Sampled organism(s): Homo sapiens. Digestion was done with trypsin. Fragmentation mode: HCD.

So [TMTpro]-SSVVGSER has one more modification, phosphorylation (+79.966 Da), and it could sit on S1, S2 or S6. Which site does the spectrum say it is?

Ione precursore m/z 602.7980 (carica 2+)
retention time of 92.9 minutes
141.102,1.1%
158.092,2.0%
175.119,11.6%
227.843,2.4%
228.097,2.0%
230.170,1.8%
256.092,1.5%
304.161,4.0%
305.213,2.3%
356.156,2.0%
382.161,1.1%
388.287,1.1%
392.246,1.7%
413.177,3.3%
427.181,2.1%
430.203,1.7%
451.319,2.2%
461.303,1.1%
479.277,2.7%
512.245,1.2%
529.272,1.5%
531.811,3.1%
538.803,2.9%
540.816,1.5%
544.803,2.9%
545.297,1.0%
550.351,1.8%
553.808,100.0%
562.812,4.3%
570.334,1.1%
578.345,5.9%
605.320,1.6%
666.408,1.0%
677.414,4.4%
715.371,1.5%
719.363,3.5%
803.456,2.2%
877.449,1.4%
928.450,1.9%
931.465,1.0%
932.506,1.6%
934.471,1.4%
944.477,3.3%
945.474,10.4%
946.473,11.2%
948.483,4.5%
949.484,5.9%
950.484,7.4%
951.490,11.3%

The position is S6, as in [TMTpro]-SSVVGS[Phospho]ER. b2+ at 479.277, b3+ at 578.345 and b4+ at 677.414 will fit S6 but will not fit S2. On the basis of b2+ at 479.277, b3+ at 578.345 and b4+ at 677.414, the site that fits is S6, not S1.

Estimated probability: 99%
Marked peaks:
  175.119 y1+
  304.161 y2+
  392.246 b1+
  479.277 b2+
  578.345 b3+
  677.414 b4+
  158.092 y1-NH3+
  430.203 y4-H3PO4+
  529.272 y5-H3PO4+
  715.371 y7-H3PO4+
  803.456 b6-H3PO4+
  932.506 b7-H3PO4+
  550.351 a3+
  553.808 parent-H3PO4++
  305.213 whole tag